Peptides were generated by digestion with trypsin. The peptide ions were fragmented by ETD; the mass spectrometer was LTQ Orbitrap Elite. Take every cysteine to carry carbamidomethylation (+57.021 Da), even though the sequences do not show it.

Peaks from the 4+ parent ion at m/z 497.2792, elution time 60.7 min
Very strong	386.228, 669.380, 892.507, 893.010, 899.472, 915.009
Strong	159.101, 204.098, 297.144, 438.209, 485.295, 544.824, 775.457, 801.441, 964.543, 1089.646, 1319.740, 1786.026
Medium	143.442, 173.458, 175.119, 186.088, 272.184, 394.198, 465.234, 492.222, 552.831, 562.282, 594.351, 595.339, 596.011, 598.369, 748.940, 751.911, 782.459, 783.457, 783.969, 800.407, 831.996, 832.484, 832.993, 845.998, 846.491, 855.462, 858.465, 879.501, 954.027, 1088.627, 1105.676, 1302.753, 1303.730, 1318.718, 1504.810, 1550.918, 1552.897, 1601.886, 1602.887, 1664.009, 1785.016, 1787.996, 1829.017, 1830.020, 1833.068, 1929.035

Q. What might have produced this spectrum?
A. EGHPAPPPVKPPPSPVNIR, probability 99%

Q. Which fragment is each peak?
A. 669.38 is z6, 893.01 is z17^2+ isotope, 915.01 is c18^2+, 386.23 is z3, 892.51 is z17^2+, 899.47 is c9, 544.82 is z10^2+, 159.10 is z1, 438.21 is c4, 801.44 is c16^2+, 775.46 is z15^2+, 204.10 is c2, 485.30 is z4, 1786.03 is z17+1 isotope, 1089.65 is z10+1, 272.18 is z2, 1785.02 is z17+1, 751.91 is c15^2+, 858.47 is c17^2+, 800.41 is c8, 1318.72 is c13, 879.50 is y8, 594.35 is z11^2+, 598.37 is y5, 595.34 is z17^3+, 1088.63 is z10, 175.12 is y1, 1601.89 is c16, 1829.02 is c18

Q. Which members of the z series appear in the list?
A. z1, z2, z3, z4, z6, z10, z11, z15 and z17.

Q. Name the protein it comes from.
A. WAS/WASL-interacting protein family member 2 (Wipf2, Q6PEV3), residues 222 to 240.

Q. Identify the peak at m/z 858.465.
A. Peak m/z 858.465 -> c17^2+: the first 17 residues (EGHPAPPPVKPPPSPVN), charge 2+.

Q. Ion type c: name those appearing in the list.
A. c2, c4, c8, c9, c13, c15, c16, c17 and c18.